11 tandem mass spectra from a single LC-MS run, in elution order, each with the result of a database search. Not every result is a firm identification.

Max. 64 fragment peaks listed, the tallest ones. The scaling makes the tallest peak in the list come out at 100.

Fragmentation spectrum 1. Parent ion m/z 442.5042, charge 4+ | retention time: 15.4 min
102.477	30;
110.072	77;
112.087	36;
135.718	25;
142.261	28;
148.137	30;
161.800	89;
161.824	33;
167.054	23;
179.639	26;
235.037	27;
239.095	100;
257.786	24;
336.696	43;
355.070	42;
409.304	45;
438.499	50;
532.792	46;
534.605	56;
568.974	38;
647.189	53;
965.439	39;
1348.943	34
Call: no peptide assigned

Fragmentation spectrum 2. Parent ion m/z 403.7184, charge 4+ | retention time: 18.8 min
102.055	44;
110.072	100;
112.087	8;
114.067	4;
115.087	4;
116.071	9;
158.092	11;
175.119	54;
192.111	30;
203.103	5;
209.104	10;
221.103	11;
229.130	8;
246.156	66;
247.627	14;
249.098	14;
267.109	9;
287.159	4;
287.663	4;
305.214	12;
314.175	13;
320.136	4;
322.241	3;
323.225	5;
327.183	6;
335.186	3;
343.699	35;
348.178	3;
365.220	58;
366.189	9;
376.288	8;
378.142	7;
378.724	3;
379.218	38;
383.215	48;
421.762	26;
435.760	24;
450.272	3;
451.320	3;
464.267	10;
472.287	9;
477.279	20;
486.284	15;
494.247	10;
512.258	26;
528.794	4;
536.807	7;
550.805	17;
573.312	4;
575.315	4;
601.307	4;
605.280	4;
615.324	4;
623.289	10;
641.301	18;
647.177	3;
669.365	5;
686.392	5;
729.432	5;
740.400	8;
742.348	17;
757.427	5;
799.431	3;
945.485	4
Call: none found

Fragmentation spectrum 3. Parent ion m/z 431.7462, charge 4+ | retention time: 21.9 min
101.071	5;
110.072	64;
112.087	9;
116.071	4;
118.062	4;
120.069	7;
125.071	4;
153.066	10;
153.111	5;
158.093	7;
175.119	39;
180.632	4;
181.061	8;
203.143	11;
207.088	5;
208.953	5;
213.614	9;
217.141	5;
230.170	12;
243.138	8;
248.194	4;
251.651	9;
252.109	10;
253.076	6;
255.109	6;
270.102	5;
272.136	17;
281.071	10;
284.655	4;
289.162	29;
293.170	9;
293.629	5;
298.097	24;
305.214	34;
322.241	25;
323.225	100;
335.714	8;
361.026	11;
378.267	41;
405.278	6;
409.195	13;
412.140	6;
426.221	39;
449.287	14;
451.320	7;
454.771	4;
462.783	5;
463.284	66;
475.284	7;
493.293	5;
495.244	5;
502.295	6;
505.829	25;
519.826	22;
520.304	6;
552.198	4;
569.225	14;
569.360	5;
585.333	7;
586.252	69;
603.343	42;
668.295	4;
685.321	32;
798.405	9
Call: no confident match

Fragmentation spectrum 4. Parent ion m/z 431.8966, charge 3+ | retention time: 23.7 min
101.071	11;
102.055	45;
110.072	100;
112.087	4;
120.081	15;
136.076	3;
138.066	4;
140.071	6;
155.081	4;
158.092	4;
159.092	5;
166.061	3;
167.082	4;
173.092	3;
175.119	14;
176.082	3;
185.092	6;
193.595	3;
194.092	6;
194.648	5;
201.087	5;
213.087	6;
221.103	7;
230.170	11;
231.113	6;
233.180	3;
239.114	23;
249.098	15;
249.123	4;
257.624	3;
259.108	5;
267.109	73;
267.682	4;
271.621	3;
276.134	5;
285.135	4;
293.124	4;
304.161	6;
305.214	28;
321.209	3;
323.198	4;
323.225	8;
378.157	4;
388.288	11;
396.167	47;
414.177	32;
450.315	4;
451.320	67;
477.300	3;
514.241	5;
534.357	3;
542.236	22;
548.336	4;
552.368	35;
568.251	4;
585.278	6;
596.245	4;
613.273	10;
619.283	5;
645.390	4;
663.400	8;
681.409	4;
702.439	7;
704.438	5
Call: no peptide assigned

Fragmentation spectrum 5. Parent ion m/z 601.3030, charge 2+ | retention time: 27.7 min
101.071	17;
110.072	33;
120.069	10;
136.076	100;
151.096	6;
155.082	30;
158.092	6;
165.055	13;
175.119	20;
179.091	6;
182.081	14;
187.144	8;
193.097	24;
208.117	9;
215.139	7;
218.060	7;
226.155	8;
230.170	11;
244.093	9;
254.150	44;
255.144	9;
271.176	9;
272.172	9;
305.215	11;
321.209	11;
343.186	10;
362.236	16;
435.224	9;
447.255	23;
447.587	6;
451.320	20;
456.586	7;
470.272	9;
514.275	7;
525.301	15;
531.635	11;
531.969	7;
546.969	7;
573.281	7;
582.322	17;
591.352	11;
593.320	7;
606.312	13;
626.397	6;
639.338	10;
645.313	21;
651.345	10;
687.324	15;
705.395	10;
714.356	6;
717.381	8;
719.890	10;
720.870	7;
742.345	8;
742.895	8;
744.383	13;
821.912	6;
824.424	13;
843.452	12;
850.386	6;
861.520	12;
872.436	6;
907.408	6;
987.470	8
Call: no peptide assigned

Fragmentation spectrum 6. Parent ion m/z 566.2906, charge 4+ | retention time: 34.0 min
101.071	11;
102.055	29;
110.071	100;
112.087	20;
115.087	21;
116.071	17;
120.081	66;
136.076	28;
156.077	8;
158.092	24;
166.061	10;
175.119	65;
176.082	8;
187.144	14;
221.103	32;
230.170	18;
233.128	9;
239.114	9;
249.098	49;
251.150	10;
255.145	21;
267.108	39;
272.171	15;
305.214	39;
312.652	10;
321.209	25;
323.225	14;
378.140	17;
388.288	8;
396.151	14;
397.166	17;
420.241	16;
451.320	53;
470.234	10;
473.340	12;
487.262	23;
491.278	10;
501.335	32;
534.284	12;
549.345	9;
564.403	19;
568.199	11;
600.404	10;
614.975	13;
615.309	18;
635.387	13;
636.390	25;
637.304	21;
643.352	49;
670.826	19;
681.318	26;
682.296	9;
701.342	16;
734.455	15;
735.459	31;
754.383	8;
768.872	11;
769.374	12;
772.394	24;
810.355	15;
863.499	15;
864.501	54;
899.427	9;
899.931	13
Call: unknown

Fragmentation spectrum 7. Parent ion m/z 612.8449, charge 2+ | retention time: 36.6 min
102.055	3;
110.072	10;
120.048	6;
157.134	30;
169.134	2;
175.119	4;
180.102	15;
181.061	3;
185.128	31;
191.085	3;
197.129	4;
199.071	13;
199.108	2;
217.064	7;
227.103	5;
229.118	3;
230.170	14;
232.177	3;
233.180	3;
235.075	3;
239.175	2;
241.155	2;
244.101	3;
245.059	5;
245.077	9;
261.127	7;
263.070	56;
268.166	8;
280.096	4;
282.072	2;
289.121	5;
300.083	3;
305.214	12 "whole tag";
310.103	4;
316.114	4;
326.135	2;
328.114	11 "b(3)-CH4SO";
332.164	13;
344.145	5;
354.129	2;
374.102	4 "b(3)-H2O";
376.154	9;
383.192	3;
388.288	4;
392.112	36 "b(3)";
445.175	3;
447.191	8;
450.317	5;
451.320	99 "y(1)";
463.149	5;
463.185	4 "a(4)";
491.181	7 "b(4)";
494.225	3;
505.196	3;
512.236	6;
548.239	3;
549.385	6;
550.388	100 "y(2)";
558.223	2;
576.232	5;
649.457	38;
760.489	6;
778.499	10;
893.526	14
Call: [Acetyl]-M[Oxidation]SDVAIVK[TMTpro] (doubtful, 35%)

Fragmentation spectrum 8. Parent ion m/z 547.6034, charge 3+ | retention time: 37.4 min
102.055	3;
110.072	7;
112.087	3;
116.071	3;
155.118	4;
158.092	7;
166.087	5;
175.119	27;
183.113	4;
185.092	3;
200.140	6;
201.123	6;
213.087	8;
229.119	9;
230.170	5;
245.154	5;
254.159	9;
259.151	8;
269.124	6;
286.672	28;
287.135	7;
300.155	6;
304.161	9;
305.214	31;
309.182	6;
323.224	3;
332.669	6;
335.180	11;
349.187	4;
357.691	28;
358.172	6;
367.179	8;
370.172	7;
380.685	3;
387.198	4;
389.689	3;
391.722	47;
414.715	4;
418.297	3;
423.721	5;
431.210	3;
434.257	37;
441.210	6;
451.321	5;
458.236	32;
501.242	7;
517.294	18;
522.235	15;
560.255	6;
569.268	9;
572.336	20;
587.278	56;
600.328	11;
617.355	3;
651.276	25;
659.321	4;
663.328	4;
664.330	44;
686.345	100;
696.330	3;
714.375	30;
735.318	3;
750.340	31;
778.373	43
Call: none found

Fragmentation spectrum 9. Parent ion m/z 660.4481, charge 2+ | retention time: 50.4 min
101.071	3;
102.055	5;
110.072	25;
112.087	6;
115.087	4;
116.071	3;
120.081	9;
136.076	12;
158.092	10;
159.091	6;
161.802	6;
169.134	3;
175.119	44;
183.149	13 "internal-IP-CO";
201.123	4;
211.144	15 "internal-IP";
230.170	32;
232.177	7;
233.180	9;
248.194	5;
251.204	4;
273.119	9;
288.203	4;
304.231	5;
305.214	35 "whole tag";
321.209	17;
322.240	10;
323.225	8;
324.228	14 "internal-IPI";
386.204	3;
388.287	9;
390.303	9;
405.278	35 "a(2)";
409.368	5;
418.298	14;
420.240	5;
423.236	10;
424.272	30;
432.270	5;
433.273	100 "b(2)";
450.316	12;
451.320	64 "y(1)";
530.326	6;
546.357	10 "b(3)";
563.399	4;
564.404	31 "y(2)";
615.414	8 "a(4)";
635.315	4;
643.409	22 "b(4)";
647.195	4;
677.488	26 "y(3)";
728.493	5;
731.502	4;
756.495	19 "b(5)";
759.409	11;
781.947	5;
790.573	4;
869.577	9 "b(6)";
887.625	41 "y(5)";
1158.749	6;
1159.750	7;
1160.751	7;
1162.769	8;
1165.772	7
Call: [TMTpro]-AGIPIIK[TMTpro] (tentative, 50%)

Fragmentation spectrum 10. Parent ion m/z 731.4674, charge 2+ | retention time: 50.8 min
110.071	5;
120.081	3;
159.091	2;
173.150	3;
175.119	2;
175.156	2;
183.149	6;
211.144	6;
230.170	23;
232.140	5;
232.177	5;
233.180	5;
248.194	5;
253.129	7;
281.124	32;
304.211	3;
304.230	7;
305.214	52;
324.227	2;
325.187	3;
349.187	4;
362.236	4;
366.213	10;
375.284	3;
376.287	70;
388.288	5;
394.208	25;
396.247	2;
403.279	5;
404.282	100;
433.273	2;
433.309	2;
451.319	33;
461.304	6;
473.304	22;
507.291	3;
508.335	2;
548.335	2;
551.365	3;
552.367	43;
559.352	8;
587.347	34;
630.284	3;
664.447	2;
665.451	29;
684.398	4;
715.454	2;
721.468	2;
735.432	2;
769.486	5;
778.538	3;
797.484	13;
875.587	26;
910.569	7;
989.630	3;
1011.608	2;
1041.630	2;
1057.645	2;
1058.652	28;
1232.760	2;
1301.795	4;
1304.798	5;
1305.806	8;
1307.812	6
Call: unidentified

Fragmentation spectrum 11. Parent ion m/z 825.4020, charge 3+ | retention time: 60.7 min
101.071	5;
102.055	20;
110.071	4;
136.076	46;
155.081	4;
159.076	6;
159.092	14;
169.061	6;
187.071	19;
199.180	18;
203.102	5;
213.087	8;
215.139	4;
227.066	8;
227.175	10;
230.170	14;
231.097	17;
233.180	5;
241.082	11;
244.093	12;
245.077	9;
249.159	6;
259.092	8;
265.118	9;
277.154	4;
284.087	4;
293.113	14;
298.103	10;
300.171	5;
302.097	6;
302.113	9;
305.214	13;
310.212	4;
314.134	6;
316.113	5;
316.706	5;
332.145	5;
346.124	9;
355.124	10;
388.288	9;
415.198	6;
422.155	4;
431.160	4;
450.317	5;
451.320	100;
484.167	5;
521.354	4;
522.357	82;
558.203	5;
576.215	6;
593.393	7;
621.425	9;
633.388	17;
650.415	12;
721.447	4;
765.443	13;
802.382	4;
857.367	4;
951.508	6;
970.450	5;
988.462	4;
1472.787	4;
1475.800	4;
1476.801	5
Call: none found

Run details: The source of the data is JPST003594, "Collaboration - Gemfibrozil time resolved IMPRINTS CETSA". This sample is of Homo sapiens origin. Sample conditions: strain: PC3; fraction: 18. Digestion: trypsin. Instrument: Q Exactive; fragmentation: HCD.